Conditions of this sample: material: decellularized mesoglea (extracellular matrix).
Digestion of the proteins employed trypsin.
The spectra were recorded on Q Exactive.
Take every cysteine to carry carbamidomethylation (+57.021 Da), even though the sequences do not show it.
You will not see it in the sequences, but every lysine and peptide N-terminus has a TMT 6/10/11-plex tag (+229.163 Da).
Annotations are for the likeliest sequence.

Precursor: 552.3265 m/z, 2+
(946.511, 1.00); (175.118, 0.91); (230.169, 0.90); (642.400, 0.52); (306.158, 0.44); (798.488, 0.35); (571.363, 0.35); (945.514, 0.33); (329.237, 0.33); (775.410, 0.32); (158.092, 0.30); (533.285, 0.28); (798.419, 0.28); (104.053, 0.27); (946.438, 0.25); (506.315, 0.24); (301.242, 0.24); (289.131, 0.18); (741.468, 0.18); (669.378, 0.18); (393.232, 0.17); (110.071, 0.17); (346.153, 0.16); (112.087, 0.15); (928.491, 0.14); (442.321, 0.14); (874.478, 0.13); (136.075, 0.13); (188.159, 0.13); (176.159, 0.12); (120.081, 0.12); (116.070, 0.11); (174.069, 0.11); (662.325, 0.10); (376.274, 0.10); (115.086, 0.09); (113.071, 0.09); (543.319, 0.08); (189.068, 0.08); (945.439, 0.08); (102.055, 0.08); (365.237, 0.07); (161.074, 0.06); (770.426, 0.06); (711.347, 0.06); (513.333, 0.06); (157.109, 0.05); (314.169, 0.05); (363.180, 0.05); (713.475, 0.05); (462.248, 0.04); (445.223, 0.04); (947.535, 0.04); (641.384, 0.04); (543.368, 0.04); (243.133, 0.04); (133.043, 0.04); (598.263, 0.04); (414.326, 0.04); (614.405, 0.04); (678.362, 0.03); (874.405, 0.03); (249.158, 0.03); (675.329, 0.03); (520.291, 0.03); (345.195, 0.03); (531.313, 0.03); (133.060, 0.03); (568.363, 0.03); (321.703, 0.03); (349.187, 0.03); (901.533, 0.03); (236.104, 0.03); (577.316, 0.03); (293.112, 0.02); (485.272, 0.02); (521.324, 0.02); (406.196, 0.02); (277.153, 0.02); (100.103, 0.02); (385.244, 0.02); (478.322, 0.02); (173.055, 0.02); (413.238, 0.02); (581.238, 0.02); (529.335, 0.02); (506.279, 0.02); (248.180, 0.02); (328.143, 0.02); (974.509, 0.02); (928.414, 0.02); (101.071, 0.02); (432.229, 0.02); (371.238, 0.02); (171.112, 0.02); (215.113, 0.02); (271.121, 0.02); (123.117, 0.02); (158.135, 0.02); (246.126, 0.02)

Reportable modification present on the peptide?
No, none.

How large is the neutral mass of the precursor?
First m/z − 1.00728, then × 2: 1102.638 Da.

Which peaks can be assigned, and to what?
* 175.118 = y1
* 306.158 = y2
* 363.180 = y3
* 462.248 = y4
* 533.285 = y5
* 662.325 = y6
* 775.410 = y7
* 329.237 = b1
* 442.321 = b2
* 571.363 = b3
* 642.400 = b4
* 741.468 = b5
* 798.488 = b6
* 157.109 = y1-H2O
* 158.092 = y1-NH3
* 289.131 = y2-NH3
* 346.153 = y3-NH3
* 445.223 = y4-NH3
* 301.242 = a1
* 414.326 = a2
* 543.368 = a3
* 614.405 = a4
* 713.475 = a5
* 543.319 = precursor-H2O^2
* 161.074 = int. GM-CO
* 171.112 = int. AV
* 189.068 = int. GM
* 243.133 = int. IE
* 314.169 = int. IEA
* 413.238 = int. IEAV
* 102.055 = immonium E
* 104.053 = immonium M
* 112.087 = immonium R-NH3
* 230.169 = intact tag

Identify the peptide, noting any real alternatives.
VIEAVGMR, 99%